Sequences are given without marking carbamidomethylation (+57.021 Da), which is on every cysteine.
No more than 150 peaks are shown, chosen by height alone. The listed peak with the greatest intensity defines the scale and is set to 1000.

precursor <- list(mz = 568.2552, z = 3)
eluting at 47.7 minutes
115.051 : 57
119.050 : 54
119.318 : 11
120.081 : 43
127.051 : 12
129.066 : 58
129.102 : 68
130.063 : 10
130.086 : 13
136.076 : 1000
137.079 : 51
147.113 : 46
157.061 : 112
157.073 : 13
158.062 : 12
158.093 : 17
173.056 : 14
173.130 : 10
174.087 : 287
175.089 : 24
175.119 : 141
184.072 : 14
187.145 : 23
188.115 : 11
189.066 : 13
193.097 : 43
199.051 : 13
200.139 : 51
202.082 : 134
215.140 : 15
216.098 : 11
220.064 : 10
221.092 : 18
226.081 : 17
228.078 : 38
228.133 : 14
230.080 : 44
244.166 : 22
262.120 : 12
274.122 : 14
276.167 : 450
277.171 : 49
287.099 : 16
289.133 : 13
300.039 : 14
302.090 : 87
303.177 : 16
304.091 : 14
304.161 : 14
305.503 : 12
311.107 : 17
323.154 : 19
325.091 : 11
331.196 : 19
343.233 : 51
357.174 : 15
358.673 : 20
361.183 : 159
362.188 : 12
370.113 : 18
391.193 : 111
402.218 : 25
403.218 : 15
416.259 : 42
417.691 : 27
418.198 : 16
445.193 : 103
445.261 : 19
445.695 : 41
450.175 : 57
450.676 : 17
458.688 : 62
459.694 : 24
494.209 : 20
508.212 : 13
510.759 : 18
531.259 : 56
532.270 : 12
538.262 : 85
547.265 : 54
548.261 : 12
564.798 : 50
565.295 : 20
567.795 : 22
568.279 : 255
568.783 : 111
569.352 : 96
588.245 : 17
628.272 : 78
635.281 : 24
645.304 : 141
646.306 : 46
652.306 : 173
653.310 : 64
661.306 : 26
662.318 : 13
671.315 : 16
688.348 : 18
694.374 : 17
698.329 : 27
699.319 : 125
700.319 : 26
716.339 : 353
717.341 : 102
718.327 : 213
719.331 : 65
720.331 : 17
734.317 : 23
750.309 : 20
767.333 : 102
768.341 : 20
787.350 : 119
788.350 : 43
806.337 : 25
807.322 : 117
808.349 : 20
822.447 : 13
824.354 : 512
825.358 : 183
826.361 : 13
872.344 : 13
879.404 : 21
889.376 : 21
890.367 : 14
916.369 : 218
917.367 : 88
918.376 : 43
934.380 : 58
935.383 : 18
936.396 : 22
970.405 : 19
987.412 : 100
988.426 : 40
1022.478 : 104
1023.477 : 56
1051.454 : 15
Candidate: KCIENAYGDNFDTR (99%)
Precursor error: +1.2 ppm | Cleavages seen: 12 of 13 | Protein: Threonine synthase (BSQ49_00340, A0A3S6QLX5) | Observed mass: 1701.744 Da | Stretches of unproven order: K1-C2
Marked peaks: 120.081 = F immonium, 136.076 = Y immonium, 137.079 = Y immonium 13C, 158.093 = y1-NH3, 173.056 = internal GD, 175.119 = y1, 193.097 = b3-NH3^2+, 221.092 = internal YG, 262.120 = internal NF, 274.122 = internal CI, 276.167 = y2, 277.171 = y2 13C, 287.099 = internal GDN, 289.133 = b2, 323.154 = b5^2+, 358.673 = b6^2+, 391.193 = y3, 402.218 = b3, 494.209 = y8^2+, 531.259 = b4, 538.262 = y4, 628.272 = b5-NH3, 635.281 = y5-NH3, 645.304 = b5, 646.306 = b5 13C, 652.306 = y5, 653.310 = y5 13C, 688.348 = a6, 698.329 = b6-H2O, 699.319 = b6-NH3, 700.319 = b6-NH3 13C, 716.339 = b6, 717.341 = b6 13C, 750.309 = y6-NH3, 767.333 = y6, 768.341 = y6 13C, 806.337 = y7-H2O, 807.322 = y7-NH3, 824.354 = y7, 825.358 = y7 13C, 826.361 = y7 13C2, 879.404 = b7, 987.412 = y8, 1051.454 = b9

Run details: The sample: organism: Liquorilactobacillus hordei; strain: TMW 1.1822; material: whole culture cells; treatment: none (single culture); time: 10 hour; medium: water kefir medium. Protein digestion was performed with trypsin. Mass spectrometer Q Exactive HF, fragmentation HCD.